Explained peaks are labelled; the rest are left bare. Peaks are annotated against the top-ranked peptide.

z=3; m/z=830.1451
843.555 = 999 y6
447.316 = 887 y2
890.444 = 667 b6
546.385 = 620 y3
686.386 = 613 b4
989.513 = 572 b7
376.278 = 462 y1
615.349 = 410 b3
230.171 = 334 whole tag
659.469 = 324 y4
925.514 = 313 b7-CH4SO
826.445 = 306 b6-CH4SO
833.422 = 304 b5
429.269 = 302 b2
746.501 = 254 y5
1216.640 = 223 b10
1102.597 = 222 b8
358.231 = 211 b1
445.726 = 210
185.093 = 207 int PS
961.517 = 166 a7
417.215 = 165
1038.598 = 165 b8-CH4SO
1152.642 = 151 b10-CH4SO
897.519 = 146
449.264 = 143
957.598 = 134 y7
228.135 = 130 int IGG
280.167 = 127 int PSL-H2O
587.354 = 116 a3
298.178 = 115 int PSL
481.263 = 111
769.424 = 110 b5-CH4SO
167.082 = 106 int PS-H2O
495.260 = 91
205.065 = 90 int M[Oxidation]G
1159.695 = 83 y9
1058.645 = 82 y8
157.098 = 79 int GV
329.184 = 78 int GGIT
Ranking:
1. [TMT6plex]-QAWAM[Oxidation]GVIGGITTNPSLVAK[TMT6plex] - 99%
Modifications: a TMT 6/10/11-plex tag on the N-terminus, oxidation on M5 and a TMT 6/10/11-plex tag on K20
Error: +8.4 ppm
Bond coverage: 18 of 19
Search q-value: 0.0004
Protein match: Probable transaldolase (tal, B8FZ81)
Location: 15-34
Residues the ladder does not order: none

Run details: Organism(s): Desulfitobacterium hafniense DCB-2. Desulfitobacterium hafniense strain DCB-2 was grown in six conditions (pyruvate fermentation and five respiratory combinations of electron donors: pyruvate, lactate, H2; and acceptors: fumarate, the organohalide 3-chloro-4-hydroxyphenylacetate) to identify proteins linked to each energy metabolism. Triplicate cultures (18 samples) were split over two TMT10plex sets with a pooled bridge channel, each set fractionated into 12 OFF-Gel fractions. Conditions of this sample: strain: DCB-2; material: cells; extract: OFF-Gel peptide fraction; fraction: 12. Proteins were digested with trypsin. Peptides were fragmented with HCD and the spectra were recorded on Orbitrap Fusion Lumos.